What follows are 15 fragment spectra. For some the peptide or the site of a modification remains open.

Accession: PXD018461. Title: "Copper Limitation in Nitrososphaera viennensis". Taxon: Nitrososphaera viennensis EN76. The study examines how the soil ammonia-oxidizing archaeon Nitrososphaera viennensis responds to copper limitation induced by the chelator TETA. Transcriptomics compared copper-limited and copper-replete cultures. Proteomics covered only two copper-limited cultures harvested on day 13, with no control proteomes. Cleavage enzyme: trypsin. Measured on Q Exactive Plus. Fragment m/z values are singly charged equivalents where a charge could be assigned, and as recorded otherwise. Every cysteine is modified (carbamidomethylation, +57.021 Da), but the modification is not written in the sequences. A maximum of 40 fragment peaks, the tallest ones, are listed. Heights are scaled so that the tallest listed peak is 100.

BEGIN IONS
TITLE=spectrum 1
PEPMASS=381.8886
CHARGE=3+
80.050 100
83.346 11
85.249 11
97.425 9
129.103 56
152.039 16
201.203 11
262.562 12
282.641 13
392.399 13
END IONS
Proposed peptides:
1. KKAPSSSVPSR (weak)
Interpreted peaks:
mz,ion
129.103,b2 2+

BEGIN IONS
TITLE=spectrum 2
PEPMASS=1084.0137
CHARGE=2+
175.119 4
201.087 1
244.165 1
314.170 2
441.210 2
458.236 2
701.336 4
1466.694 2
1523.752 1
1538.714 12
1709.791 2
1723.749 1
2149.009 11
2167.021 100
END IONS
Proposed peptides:
1. EAIISDFGNRYAEGWPGER (strong)
Interpreted peaks:
mz,ion
175.119,y1
201.087,b2
314.170,b3
441.210,y4-NH3
458.236,y4
701.336,y6
1466.694,b13
1538.714,y13
1709.791,b15
1723.749,y15-NH3
2167.021,precursor

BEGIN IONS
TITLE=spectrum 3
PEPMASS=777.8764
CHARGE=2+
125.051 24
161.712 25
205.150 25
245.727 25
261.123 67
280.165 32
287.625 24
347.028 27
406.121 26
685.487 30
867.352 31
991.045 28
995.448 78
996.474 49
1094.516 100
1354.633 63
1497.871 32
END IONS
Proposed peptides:
1. LSPYVKDDTEMTR (strong)
Interpreted peaks:
mz,ion
261.123,int PY
280.165,b3-H2O
867.352,y7
995.448,y8
1094.516,y9
1354.633,y11

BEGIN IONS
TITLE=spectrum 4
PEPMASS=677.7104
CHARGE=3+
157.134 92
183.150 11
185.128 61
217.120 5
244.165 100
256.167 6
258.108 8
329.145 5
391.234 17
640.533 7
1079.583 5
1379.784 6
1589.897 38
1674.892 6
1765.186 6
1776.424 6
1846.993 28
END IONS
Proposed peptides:
1. IAAGEPLTAKEELGFIFPK (strong)
Interpreted peaks:
mz,ion
157.134,a2
185.128,b2
244.165,y2
256.167,b3
258.108,int AGE
329.145,int AAGE
391.234,y3
1079.583,y9
1589.897,y14
1846.993,y17

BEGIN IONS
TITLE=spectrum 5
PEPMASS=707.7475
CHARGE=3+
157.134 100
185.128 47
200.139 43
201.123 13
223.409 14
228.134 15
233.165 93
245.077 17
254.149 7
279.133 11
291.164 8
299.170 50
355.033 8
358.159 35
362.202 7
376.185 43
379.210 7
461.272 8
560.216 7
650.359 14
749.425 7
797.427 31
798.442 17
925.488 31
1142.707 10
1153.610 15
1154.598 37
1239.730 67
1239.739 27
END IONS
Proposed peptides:
1. ALNLDELLPGVKNIVAVASGK (strong)
Interpreted peaks:
mz,ion
157.134,a2
185.128,b2
254.149,int PGV
291.164,y3
299.170,b3
358.159,int LDE
362.202,y4
461.272,y5
1239.739,y13

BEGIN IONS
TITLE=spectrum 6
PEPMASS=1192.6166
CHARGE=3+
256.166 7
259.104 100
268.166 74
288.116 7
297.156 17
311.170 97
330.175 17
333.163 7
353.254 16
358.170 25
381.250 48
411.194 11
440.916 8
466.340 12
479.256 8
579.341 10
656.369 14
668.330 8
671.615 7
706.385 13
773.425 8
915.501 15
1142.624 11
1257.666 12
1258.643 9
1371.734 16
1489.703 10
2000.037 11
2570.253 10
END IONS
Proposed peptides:
1. SNGVPVNPAQVNSAEIADLDTLIDNIHAQGYVIK (weak)
Interpreted peaks:
mz,ion
259.104,b3
288.116,int SAE
297.156,int PAQ
311.170,int PVN
330.175,a4
358.170,b4
411.194,int NPAQ
479.256,int PVNPA
579.341,y5
668.330,b7
915.501,y8
1142.624,y10
1257.666,y11

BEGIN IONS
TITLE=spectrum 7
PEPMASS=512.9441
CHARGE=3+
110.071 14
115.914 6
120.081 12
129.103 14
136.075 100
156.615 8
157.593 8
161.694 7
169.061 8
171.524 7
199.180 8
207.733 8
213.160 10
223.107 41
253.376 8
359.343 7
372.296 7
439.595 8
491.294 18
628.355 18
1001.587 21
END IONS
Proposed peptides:
1. EGSYVLLFHTSRK (strong)
Interpreted peaks:
mz,ion
110.071,Imm-H
120.081,Imm-F
129.103,y1-H2O
136.075,Imm-Y
169.061,b2-H2O
213.160,int VL
491.294,y4
628.355,y5
1001.587,y8

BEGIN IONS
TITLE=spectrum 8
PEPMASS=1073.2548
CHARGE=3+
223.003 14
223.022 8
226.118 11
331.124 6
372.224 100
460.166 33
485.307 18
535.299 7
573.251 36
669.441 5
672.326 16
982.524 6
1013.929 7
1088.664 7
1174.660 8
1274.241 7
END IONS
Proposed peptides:
1. SNEEIVVVGDGRPMGIVTPKDALELILPQK (weak)
Interpreted peaks:
mz,ion
226.118,int PQ
331.124,b3
372.224,y3
460.166,b4
485.307,y4
573.251,b5
672.326,b6
1174.660,y22 2+

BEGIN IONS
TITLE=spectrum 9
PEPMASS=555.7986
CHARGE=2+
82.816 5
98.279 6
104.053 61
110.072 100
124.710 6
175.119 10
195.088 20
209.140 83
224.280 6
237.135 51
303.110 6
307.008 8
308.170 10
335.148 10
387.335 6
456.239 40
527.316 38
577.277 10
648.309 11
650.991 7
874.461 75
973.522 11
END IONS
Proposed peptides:
1. HVTVEEQLR (strong)
Interpreted peaks:
mz,ion
110.072,Imm-H
175.119,y1
209.140,a2
237.135,b2
874.461,y7
973.522,y8

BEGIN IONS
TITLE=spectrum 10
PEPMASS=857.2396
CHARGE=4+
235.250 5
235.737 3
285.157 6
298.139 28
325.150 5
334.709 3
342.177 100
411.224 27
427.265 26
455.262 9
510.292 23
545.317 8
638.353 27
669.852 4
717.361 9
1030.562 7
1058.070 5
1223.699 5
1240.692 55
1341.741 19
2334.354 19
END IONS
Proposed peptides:
1. INNIPAELVQPEVAKELLLTPLTLVGDQRNK (strong)
Interpreted peaks:
mz,ion
298.139,int PAE
325.150,b3-NH3
342.177,b3
411.224,int IPAE
427.265,a4
455.262,b4
510.292,int PAELV
545.317,y4
638.353,int PAELVQ
717.361,y6
1030.562,y9
1240.692,y11
1341.741,y12
2334.354,y21

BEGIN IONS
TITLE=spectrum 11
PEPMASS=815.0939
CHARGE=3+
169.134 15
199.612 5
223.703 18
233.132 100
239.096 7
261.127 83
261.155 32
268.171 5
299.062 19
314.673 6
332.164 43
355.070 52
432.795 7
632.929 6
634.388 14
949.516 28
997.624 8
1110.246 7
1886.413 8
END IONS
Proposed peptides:
1. M[+15.9949]LAVDPFADENNLILHFLINK (strong)
Interpreted peaks:
mz,ion
233.132,a2
261.127,b2
261.155,y2
332.164,b3
634.388,y5
949.516,y16 2+
997.624,y8

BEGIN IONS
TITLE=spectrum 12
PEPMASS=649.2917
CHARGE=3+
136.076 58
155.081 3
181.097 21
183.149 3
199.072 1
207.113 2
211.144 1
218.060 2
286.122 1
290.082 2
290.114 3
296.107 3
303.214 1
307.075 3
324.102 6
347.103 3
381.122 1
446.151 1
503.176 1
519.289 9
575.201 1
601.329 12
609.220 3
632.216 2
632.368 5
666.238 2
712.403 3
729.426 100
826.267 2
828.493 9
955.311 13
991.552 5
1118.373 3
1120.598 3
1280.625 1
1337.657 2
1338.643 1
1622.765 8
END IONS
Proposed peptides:
1. YCGPMGCEYVPLSERK (very strong)
Interpreted peaks:
mz,ion
136.076,Imm-Y
155.081,int GP
183.149,int PL-CO
211.144,int PL
218.060,int CG
286.122,int GPM
290.082,int CE
296.107,a2
303.214,y2
324.102,b2
347.103,int GCE
381.122,b3
446.151,int CGPM
519.289,y4
609.220,b5
632.368,y5
666.238,b6
712.403,y6-NH3
729.426,y6
826.267,b7
828.493,y7
955.311,b8
991.552,y8
1118.373,b9
1120.598,y9
1280.625,y10
1337.657,y11
1622.765,y14

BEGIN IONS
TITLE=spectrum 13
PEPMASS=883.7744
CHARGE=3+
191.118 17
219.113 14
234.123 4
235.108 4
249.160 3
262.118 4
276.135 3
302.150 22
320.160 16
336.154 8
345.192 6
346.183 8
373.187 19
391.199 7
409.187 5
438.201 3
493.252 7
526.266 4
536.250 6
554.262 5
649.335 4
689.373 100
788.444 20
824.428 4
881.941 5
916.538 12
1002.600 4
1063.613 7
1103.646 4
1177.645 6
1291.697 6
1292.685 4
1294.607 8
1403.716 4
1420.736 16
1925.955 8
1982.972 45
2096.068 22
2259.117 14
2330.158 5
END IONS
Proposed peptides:
1. AFTAYLGYDNIENNFKVPVFGNR (very strong)
Interpreted peaks:
mz,ion
191.118,a2
219.113,b2
234.123,int NF-CO
235.108,int AY
262.118,int NF
302.150,b3-H2O
320.160,b3
336.154,int TAY
345.192,y6 2+
346.183,y3
373.187,b4-H2O
391.199,b4
493.252,y4
526.266,a5
536.250,b5-H2O
554.262,b5
649.335,b6-H2O
689.373,y6
788.444,y7
824.428,y14 2+
881.941,y15 2+
916.538,y8
1063.613,y9
1177.645,y10
1291.697,y11
1403.716,y12-NH3
1420.736,y12
1925.955,y16
1982.972,y17
2096.068,y18
2259.117,y19
2330.158,y20

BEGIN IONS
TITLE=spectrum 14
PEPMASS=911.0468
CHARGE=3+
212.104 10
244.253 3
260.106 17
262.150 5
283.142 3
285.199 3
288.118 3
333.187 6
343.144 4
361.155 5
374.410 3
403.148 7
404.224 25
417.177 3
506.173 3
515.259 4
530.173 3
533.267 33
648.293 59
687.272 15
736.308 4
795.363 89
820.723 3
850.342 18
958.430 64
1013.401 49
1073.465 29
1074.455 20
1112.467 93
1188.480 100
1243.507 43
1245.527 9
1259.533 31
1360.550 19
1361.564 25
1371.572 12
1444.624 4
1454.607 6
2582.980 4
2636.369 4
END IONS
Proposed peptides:
1. GTDEFHYYVMQTADDYFDEAASR (very strong)
Interpreted peaks:
mz,ion
260.106,int MQ
262.150,y2
288.118,int TAD
333.187,y3
343.144,int MQT-H2O
361.155,int MQT
403.148,b4
404.224,y4
515.259,y5-H2O
533.267,y5
648.293,y6
687.272,b6
736.308,y13-NH3 2+
795.363,y7
850.342,b7
958.430,y8
1013.401,b8
1073.465,y9
1112.467,b9
1188.480,y10
1243.507,b10
1259.533,y11
1360.550,y12
1361.564,y12 M+1
1371.572,b11
1454.607,b12-H2O

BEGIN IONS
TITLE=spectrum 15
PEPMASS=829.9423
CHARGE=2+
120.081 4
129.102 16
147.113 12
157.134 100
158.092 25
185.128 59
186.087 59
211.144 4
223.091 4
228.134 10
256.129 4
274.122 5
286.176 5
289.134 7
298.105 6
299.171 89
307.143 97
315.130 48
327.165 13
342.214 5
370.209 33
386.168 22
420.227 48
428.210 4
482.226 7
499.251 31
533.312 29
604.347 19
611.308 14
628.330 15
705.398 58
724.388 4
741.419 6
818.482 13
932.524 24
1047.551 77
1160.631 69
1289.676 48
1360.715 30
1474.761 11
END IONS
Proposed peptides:
1. AINAEIDNITALICK (very strong)
Interpreted peaks:
mz,ion
129.102,y1-H2O
147.113,y1
157.134,a2
158.092,int NA-CO
185.128,b2
186.087,int NA
228.134,int IN
274.122,int IC
286.176,int ITA
289.134,y2-H2O
299.171,b3
307.143,y2
315.130,int NAE
342.214,a4
370.209,b4
420.227,y3
482.226,b5-NH3
499.251,b5
533.312,y4
604.347,y5
705.398,y6
818.482,y7
932.524,y8
1047.551,y9
1160.631,y10
1289.676,y11
1360.715,y12
1474.761,y13